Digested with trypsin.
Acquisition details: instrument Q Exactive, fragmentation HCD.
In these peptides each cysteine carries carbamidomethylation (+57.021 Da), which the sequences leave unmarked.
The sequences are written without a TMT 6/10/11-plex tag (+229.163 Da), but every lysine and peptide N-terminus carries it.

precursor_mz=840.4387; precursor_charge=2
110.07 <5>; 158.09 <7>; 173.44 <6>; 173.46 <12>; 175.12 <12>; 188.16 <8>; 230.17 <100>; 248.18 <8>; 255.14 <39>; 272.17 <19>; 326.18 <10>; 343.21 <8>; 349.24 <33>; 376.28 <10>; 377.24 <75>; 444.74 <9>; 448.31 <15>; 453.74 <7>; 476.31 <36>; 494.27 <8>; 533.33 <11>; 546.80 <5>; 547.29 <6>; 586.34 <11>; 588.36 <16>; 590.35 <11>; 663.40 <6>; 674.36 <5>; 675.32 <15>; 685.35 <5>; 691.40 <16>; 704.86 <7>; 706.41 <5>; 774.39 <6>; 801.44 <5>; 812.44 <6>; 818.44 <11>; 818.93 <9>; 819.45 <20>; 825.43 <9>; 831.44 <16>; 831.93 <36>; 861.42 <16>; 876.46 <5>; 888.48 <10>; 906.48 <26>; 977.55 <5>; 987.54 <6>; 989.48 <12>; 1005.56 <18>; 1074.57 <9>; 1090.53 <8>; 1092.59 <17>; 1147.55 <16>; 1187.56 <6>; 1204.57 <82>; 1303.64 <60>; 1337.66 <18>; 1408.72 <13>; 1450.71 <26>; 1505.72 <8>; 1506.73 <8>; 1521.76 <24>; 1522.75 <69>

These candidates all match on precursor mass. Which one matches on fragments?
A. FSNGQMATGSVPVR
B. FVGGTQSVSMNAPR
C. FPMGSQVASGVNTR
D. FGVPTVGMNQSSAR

Candidate B: FVGGTQSVSMNAPR. Matches among the b and y ions: 3 for A, 21 for B, 3 for C and 5 for D.

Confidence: 99%
Matched peaks:
- 158.09: y1-NH3
- 175.12: y1
- 230.17: tag ion
- 255.14: y2-NH3
- 272.17: y2
- 326.18: y3-NH3
- 343.21: y3
- 349.24: a1
- 377.24: b1
- 448.31: a2
- 476.31: b2
- 533.33: b3
- 590.35: b4
- 663.40: a5
- 675.32: y6
- 691.40: b5
- 774.39: y7
- 801.44: b6-H2O
- 819.45: b6
- 831.44: parent-H2O²⁺
- 831.93: parent-NH3²⁺
- 861.42: y8
- 888.48: b7-H2O
- 906.48: b7
- 977.55: a8
- 987.54: b8-H2O
- 989.48: y9
- 1005.56: b8
- 1074.57: b9-H2O
- 1090.53: y10
- 1092.59: b9
- 1147.55: y11
- 1204.57: y12
- 1303.64: y13
- 1337.66: b11